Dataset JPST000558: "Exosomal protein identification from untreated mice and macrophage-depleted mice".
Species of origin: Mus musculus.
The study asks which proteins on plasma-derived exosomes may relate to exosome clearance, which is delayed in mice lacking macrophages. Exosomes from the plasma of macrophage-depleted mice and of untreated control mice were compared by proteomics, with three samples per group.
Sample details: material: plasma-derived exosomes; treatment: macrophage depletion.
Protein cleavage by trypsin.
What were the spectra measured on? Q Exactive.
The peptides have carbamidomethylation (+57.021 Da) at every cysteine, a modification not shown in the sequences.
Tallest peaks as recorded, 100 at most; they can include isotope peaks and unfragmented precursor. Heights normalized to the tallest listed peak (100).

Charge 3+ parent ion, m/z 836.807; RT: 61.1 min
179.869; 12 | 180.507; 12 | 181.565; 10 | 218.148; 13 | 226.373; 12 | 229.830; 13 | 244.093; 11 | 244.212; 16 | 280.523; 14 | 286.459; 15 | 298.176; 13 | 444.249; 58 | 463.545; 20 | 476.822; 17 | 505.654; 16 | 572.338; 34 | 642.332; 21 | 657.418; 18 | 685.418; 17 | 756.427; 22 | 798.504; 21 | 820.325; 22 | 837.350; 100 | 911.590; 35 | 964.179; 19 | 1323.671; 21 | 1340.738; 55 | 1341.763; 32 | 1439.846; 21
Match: AAPLSLCALTAVDQSVLLLKPEAK, good
Elemental formula: C112H194N28O34S
Bond coverage: 7 of 23
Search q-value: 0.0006
Measured neutral mass: 2507.399 Da
Marked peaks:
218.15 y2
298.18 int(PLS)
444.25 y4
572.34 y5
685.42 y6
798.50 y7
911.59 y8
1439.85 y13